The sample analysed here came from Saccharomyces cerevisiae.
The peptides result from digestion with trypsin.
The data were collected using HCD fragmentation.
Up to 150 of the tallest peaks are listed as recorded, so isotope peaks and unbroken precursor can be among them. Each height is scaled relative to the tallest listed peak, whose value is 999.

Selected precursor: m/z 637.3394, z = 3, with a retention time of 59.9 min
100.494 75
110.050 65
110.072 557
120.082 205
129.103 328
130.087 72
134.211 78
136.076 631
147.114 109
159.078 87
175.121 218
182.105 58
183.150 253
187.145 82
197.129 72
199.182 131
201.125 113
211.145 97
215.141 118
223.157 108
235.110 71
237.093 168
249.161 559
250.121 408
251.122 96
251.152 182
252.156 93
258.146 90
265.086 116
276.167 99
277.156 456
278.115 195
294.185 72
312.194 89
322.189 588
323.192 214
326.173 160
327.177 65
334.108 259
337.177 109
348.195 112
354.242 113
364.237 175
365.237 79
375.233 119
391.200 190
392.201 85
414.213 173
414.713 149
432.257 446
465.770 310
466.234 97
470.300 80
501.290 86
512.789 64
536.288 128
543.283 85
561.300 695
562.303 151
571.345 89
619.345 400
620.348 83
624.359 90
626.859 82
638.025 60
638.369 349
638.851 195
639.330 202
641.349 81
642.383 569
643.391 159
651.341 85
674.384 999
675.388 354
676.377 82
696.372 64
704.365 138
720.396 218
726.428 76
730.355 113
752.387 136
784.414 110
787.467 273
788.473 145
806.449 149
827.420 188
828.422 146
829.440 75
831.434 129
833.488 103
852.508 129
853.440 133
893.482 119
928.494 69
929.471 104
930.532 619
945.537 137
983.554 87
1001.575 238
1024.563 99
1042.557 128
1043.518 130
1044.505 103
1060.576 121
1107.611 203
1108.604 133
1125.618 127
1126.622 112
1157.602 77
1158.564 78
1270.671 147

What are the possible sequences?
NYLLHLIDTPGHVDFR, 99%

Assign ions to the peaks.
[(136.076, "immonium Y"), (322.189, "y2"), (110.072, "immonium H"), (250.121, "a2"), (175.121, "y1"), (323.192, "y2 M+1"), (120.082, "immonium F"), (278.115, "b2"), (391.200, "b3"), (827.420, "y7"), (364.237, "int. LLH"), (414.213, "y7²⁺"), (414.713, "y7²⁺ M+1"), (828.422, "y7 M+1"), (536.288, "y4"), (337.177, "y5²⁺"), (251.122, "a2 M+1"), (392.201, "b3 M+1"), (641.349, "b5"), (365.237, "int. LLH M+1")]

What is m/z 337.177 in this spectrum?
At m/z 337.177 the ion is y5²⁺, which denotes the last 5 residues (HVDFR), charge 2+.

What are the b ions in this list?
b2, b3 and b5.